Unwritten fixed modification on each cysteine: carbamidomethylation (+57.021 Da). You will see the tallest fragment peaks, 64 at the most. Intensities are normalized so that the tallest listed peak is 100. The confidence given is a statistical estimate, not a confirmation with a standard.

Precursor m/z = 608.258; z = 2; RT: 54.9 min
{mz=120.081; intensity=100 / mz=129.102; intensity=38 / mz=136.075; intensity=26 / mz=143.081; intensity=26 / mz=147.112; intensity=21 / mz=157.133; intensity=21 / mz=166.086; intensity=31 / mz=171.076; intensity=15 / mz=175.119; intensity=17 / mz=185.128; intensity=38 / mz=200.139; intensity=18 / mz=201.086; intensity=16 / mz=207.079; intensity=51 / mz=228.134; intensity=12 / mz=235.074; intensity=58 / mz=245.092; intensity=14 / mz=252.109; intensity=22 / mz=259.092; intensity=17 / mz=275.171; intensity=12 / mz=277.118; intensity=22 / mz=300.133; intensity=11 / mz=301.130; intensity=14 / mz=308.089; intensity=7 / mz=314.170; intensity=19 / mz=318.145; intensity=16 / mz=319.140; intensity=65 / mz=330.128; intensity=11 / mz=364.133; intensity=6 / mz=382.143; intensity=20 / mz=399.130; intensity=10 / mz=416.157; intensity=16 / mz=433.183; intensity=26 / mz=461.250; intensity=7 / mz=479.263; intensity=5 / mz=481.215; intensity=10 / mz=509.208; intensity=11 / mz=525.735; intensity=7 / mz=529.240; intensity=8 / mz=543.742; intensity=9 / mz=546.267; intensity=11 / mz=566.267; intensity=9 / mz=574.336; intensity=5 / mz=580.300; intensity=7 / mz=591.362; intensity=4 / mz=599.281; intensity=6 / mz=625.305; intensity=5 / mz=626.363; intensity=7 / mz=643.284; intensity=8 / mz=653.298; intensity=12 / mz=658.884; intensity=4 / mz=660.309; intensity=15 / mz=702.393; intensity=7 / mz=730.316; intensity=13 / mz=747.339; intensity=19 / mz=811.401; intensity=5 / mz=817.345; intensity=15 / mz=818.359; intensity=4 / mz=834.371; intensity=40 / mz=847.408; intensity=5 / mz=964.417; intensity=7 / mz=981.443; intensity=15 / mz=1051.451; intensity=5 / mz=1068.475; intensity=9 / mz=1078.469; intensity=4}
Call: M(+15.99)SFSSNLNHY (almost certain, 99%)
Elemental formula: C52H74N14O18S; Theoretical neutral mass: 1214.5026 Da; Intensity explained: 59%; Bond coverage: 8 of 9; Protein match: Acetyl-CoA carboxylase 1 (ACACA, Q13085); Protein's organism: Homo sapiens; Precursor neutral mass: 1214.501 Da; Cleavage: one end was not made by the enzyme; Stretches of unproven order: H9-Y10
Labelled peaks: 120.081 is imm(F); 136.075 is imm(Y); 171.076 is b2-CH4SO; 200.139 is int(NL-CO); 207.079 is a2; 228.134 is int(NL); 235.074 is b2; 252.109 is int(NH); 301.130 is y2-H2O; 318.145 is b3-CH4SO; 319.140 is y2; 364.133 is b3-H2O; 382.143 is b3; 416.157 is y3-NH3; 433.183 is y3; 509.208 is b9-NH3^2; 525.735 is y9-H2O^2; 529.240 is y4-NH3; 546.267 is y4; 643.284 is y5-NH3; 660.309 is y5; 730.316 is y6-NH3; 747.339 is y6; 817.345 is y7-NH3; 834.371 is y7; 964.417 is y8-NH3; 981.443 is y8; 1051.451 is y9-NH3; 1068.475 is y9

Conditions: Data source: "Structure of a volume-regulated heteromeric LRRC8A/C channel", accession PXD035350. Species listed for the study: Homo sapiens and Mus musculus. Affinity-purified complexes digested with iST kit, heavy peptides spiked in; nanoUPLC C18 column, 60 min gradient, Orbitrap Exploris 480 in PRM mode and DDA. Digestion of the proteins employed trypsin. The mass spectrometer was Orbitrap Exploris 480.